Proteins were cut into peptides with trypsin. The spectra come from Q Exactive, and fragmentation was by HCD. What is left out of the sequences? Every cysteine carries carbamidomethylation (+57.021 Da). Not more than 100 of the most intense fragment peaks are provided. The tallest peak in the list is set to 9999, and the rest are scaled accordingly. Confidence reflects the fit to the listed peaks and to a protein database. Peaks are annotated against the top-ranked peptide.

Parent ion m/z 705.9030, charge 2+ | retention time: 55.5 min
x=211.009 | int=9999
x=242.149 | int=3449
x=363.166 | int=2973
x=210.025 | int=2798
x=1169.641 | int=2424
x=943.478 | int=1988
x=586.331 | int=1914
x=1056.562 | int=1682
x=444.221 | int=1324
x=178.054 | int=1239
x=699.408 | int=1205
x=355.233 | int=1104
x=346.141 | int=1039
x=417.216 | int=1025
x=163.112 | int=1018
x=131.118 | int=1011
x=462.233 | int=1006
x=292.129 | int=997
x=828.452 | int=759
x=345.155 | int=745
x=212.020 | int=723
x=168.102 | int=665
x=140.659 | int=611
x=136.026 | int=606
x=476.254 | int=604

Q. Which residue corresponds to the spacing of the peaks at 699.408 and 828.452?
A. The step is 129.044; glutamate (E) has residue mass 129.043 and matches it.

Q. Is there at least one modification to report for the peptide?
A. No, there is none to report.

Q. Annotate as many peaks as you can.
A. [(242.149, "b2"), (355.233, "b3"), (586.331, "y5"), (699.408, "y6"), (828.452, "y7"), (943.478, "y8"), (1056.562, "y9"), (1169.641, "y10")]

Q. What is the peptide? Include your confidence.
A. IQLIDELPSLNR 99%

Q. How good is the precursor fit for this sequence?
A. By calculation the m/z is 705.9012, which means an error of +2.6 ppm.

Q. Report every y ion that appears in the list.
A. y5, y6, y7, y8, y9 and y10.

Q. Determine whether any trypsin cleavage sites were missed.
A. The peptide contains none.

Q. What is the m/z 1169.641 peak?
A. What appears at m/z 1169.641 is y10, namely the last 10 residues (LIDELPSLNR), charge 1+.